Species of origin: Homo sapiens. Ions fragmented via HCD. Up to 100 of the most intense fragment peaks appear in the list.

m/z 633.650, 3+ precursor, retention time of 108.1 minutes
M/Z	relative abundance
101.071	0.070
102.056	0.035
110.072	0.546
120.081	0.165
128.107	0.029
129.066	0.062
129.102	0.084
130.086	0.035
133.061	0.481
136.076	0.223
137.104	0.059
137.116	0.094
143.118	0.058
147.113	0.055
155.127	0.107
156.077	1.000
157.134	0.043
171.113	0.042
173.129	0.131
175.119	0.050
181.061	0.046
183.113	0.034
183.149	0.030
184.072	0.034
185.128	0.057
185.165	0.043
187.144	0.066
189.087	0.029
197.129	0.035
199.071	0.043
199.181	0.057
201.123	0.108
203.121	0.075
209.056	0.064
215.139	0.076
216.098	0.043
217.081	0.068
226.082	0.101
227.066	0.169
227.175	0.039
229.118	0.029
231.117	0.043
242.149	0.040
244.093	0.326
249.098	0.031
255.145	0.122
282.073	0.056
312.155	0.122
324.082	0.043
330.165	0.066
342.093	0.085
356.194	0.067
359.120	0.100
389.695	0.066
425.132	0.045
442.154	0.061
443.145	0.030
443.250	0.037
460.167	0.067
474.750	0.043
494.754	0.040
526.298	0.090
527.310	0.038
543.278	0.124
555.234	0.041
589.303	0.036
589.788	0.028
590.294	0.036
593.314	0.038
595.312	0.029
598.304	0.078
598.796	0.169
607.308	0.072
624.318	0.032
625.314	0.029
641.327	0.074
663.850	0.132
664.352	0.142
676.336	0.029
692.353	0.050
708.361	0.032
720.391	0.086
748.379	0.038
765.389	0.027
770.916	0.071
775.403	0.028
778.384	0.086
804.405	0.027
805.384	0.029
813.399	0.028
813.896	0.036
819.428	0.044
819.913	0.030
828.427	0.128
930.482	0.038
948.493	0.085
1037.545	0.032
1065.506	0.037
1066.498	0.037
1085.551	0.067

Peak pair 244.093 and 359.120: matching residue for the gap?
Spacing 115.027 -> aspartate (D), residue mass 115.027.

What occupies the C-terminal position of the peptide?
Histidine [H].

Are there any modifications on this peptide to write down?
No.

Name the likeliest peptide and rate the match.
DQDTLIQHGIHDGLTVH - 99%

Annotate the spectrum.
m/z 101.071: immonium Q
m/z 110.072: immonium H
m/z 143.118: GI-CO internal
m/z 156.077: y1
m/z 171.113: GI internal
m/z 173.129: TV-CO internal
m/z 183.113: TV-H2O internal
m/z 187.144: TL-CO internal
m/z 189.087: DT-CO internal
m/z 197.129: TL-H2O internal
m/z 199.071: DT-H2O internal
m/z 199.181: LI-CO internal
m/z 201.123: TV internal
m/z 215.139: TL internal
m/z 216.098: a2
m/z 217.081: DT internal
m/z 226.082: b2-H2O
m/z 227.066: b2-NH3
m/z 227.175: LI internal
m/z 242.149: IQ internal
m/z 244.093: b2
m/z 255.145: y2
m/z 312.155: DTL-H2O internal
m/z 330.165: DTL internal
m/z 342.093: b3-NH3
m/z 356.194: y3
m/z 359.120: b3
m/z 389.695: y7 2+
m/z 442.154: b4-H2O
m/z 443.145: b4-NH3
m/z 443.250: DTLI internal
m/z 460.167: b4
m/z 474.750: y9 2+
m/z 526.298: y5
m/z 543.278: y10 2+
m/z 595.312: y16 3+
m/z 598.304: y11-H2O 2+
m/z 598.796: y11-NH3 2+
m/z 607.308: y11 2+
m/z 641.327: y6
m/z 663.850: y12 2+
m/z 664.352: y12 2+ 13C
m/z 720.391: y13 2+
m/z 770.916: y14 2+
m/z 778.384: y7
m/z 813.896: b15-H2O 2+
m/z 819.428: y15-H2O 2+
m/z 819.913: y15-NH3 2+
m/z 828.427: y15 2+
m/z 930.482: y9-H2O
m/z 948.493: y9
m/z 1085.551: y10